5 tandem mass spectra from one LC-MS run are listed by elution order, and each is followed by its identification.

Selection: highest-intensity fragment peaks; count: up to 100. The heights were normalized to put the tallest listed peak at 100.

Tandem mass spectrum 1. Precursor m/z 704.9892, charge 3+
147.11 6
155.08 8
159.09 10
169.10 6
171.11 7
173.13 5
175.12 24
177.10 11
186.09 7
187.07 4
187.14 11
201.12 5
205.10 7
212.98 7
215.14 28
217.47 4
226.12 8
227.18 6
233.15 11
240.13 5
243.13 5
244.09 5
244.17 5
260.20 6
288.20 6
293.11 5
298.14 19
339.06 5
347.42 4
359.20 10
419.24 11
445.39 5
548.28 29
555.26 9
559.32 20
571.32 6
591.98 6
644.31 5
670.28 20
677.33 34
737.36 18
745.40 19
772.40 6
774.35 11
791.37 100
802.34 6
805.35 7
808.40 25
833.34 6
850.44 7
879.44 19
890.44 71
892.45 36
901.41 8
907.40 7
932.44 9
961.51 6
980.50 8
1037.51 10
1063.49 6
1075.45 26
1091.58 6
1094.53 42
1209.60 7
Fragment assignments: y1 +R 175.12; y2 +I 288.20; y3 +M 419.24; y4 +E 548.28; y5 +E 677.33; y6 +N 791.37; y7 +V 890.44; y8 +F 1037.51; y9 +G 1094.53; b2 +AP 169.10; b3 +E 298.14; b5 +AW 555.26; b6 +D 670.28; b7 +Y 833.34; b10 +GQG 1075.45; y6-NH3 774.35; a7 805.35; GF-CO internal 177.10; GQ internal 186.09; GF internal 205.10; NE internal 244.09; W immonium 159.09
Best hit: APEAWDYGQGFVNEEMIR with an M+1 precursor (prob. 0.90)
Mods: none; Source protein: NADH-cytochrome b5 reductase 3 (CYB5R3, P00387); Protein positions: 242-259; Organism: Homo sapiens; Order taken from the database: A1-P2, A4-W5, G8-Q9

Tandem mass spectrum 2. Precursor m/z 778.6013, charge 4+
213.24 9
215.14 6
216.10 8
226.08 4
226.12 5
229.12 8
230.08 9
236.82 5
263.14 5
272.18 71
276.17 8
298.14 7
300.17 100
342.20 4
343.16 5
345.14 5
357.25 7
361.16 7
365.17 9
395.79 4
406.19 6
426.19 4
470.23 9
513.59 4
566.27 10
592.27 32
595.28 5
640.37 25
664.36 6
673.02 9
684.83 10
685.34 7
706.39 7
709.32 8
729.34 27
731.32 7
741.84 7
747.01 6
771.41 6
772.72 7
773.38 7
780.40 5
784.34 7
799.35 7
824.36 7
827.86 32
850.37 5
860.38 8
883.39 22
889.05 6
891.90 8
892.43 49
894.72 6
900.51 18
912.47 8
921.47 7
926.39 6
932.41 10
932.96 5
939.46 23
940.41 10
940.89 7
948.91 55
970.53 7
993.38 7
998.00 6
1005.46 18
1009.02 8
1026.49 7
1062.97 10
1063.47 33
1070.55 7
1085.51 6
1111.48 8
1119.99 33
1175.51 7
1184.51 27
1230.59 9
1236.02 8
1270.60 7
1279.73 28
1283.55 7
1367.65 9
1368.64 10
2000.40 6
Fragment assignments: y3 +AC[Carbamidomethyl]R 406.19; y4 +W 592.27; y5 +H 729.34; y5++ 365.17; y7 +PL 939.46; y7++ 470.23; y8 +S 1026.49; y10 +GF 1230.59; y11 +H 1367.65; y12++ +D 741.84; y13++ +D 799.35; y14++ +G 827.86; y15++ +Q 891.90; y16++ +N 948.91; y17++ +L 1005.46; y18++ +D 1062.97; y19++ +N 1119.99; y19+++ 747.01; y20++ +E 1184.51; b2 +LW 300.17; y15-NH3++ 883.39; y16-NH3++ 940.41; y19-NH3++ 1111.48; y20-H2O++ 1175.51; y22-NH3++ 1283.55; a2 272.18; NT internal 216.10; LD internal 229.12; DN internal 230.08; LDN internal 343.16; NTE internal 345.14; y18++ isotope 1063.47
Best hit: LWLDNTENDLNQGDDHGFSPLHWAC[Carbamidomethyl]R with an M+1 precursor (prob. 0.90)
Mods: carbamidomethylation on C25; Source protein: Scaffold protein ILK (ILK, Q13418); Protein positions: 18-43; Organism: Homo sapiens; Order taken from the database: L1-W2, L3-T6, G17-F18, P20-L21, A24-R26

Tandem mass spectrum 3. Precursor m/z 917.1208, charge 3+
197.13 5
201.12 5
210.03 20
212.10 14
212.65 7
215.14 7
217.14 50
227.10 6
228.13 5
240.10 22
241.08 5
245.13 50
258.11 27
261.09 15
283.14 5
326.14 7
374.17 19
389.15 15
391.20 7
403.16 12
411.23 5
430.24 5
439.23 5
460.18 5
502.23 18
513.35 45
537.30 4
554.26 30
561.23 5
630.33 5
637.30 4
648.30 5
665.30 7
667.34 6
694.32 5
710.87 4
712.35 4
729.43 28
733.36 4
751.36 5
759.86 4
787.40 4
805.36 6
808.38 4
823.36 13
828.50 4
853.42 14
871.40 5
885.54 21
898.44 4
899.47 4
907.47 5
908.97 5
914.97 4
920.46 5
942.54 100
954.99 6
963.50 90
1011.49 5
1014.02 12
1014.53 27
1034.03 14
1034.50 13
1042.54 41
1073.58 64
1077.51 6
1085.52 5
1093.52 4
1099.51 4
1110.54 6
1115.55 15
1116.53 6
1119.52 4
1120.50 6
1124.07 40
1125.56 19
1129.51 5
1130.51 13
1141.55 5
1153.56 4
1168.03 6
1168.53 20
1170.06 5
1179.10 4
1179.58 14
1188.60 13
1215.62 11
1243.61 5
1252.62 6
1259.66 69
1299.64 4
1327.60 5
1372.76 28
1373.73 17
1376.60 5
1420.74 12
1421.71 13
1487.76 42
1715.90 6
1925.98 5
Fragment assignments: y4 513.35; y6 +SE 729.43; y7 +V 828.50; y9 +GG 942.54; y10 +M 1073.58; y10++ 537.30; y11 +W 1259.66; y11++ 630.33; y12 +I 1372.76; y13 +D 1487.76; y16++ +NNI 914.97; y17 +P 1925.98; y17++ 963.50; y18++ +T 1014.02; y19++ +G 1042.54; y20++ +Y 1124.07; y22++ +EQ 1252.62; b2 +LM 245.13; b3 +E 374.17; b4 +Q 502.23; b5 +Y 665.30; b7 +GT 823.36; y17-NH3++ 954.99; y19-NH3++ 1034.03; y20-NH3++ 1115.55; y21-H2O++ 1179.10; y21-NH3++ 1179.58; y22-H2O++ 1243.61; b7-H2O 805.36; b10-H2O 1130.51; a2 217.14; a5 637.30; PN internal 212.10; EP internal 227.10; NI internal 228.13; EQ-H2O internal 240.10; EQ internal 258.11; ME internal 261.09; PNN internal 326.14; MEQ internal 389.15; PNNI internal 439.23; PNNID internal 554.26; PNNIDI internal 667.34; y18++ isotope 1014.53
Best hit: LMEQYGTPNNIDIWMGGVSEPLKR with an M+1 precursor (prob. 0.90)
Mods: none; Source protein: Myeloperoxidase (MPO, P05164); Protein positions: 630-653; Organism: Homo sapiens; Order taken from the database: L1-M2, N9-I11, S19-E20, P21-R24

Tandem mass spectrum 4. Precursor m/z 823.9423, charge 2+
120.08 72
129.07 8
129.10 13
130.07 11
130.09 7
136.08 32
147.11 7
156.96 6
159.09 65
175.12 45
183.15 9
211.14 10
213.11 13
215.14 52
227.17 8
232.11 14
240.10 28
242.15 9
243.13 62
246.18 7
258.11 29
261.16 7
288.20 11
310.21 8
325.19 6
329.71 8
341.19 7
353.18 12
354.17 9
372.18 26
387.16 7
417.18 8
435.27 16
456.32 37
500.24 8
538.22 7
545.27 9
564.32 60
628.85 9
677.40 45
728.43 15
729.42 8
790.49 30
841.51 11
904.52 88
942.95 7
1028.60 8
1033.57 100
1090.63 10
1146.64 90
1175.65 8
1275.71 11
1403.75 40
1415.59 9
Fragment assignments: y1 +R 175.12; y2 +I 288.20; y3 +F 435.27; y4 +E 564.32; y5 +I 677.40; y6 +L 790.49; y7 +N 904.52; y8 +E 1033.57; y9 +L 1146.64; y11 +EQ 1403.75; b2 +LE 243.13; b3 +E 372.18; b4 +Q 500.24; y10-H2O++ 628.85; b3-H2O 354.17; a2 215.14; LI internal 227.17; EQ-H2O internal 240.10; QL internal 242.15; EQ internal 258.11; FI internal 261.16; F immonium 120.08
Best hit: LEEQLENLIEFIR with an M+1 precursor (prob. 0.90)
Mods: none; Source protein: Phosphomevalonate kinase (PMVK, Q15126); Protein positions: 177-189; Organism: Homo sapiens; Order taken from the database: L1-E2

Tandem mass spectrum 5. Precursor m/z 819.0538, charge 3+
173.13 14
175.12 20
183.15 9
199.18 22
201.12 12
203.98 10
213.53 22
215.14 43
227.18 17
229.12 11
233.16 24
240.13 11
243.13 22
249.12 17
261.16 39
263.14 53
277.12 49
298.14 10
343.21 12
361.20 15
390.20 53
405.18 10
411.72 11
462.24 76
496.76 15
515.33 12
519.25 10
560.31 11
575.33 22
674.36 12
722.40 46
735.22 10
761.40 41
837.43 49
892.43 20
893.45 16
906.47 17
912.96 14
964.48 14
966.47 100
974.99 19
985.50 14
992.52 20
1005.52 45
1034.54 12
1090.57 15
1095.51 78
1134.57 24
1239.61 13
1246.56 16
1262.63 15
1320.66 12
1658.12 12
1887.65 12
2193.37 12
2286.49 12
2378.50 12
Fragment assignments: y1 +R 175.12; y2 +W 361.20; y3 +T 462.24; y4 +I 575.33; y5 +F 722.40; y6 +D 837.43; y7 +E 966.47; y8 +E 1095.51; b2 +IF 261.16; b3 +E 390.20; b5 +LG 560.31; b12 1246.56; a2 233.16; IT internal 215.14; EL internal 243.13; FE-CO internal 249.12; FE internal 277.12
Best hit: IFELGLGDDDGNLEEDFITWR with an M+1 precursor (prob. 0.90)
Mods: none; Source protein: NADPH--cytochrome P450 reductase (POR, P16435); Protein positions: 200-220; Organism: Homo sapiens; Order taken from the database: I1-F2, L4-G5, L6-N12

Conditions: The analysed material came from Homo sapiens. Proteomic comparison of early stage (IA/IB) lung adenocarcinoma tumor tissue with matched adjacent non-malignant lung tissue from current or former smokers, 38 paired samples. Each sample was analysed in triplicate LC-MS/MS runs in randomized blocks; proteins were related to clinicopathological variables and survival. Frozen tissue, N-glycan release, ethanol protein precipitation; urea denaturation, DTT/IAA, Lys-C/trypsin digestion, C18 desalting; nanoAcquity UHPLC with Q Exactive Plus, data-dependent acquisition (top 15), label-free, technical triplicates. The sample: material: lung tissue; clinical group: lung adenocarcinoma tumor; method: nanoLC-MS/MS, Q Exactive Plus, data-dependent, label-free. The protein sample was treated with trypsin for digestion. Fragmentation type: HCD.